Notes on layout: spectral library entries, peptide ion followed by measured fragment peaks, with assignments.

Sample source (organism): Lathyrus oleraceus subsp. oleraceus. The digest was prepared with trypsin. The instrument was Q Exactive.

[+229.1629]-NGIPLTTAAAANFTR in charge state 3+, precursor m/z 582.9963
	110.072; 5
	112.087; 1 imm. R-NH3
	115.087; 3 AA-CO internal
	120.081; 3 imm. F
	139.087; 1
	143.082; 5 AA internal
	145.097; 3 TA-CO internal
	167.082; 3
	169.097; 1
	173.092; 3 TA internal
	175.119; 10 y1
	183.149; 7 IP-CO internal
	186.088; 3 AN internal
	210.124; 2
	211.144; 4 IP internal
	214.119; 2 AAA internal
	230.170; 8 tag ion
	234.124; 2 NF-CO internal
	244.129; 2 TAA internal
	248.181; 2
	249.123; 1 FT internal
	253.248; 8
	255.255; 8
	256.129; 1
	257.261; 6
	259.140; 5 y2-NH3
	259.266; 4
	262.118; 2 NF internal
	276.167; 3 y2
	281.124; 1
	294.181; 10 PLT-H2O internal
	312.192; 2 PLT internal
	315.177; 4
	316.218; 1 a1
	328.161; 1 AAAN internal
	333.156; 1 ANF internal
	344.213; 6 b1
	369.177; 6
	373.240; 4 a2
	376.276; 3
	377.218; 4
	400.229; 1
	401.235; 39 b2
	406.208; 3 y3-NH3
	415.250; 2
	417.175; 1
	423.235; 3 y3
	475.231; 1
	484.272; 2
	485.319; 1
	486.324; 36 a3
	502.282; 2
	503.225; 1
	513.241; 3
	513.316; 3
	514.319; 100 b3
	520.251; 3 y4-NH3
	537.278; 6 y4
	591.287; 1 y5-NH3
	608.315; 13 y5
	611.372; 19 b4
	662.328; 1 y6-NH3
	679.352; 17 y6
	696.462; 4 a5
	724.456; 16 b5
	750.389; 22 y7
	807.493; 7 b6-H2O
	821.427; 11 y8
	825.502; 2 b6
	890.533; 8
	908.541; 7 b7-H2O
	922.474; 5 y9
	933.574; 2
	987.500; 2
	1023.521; 4 y10
Chance of being right: 0.99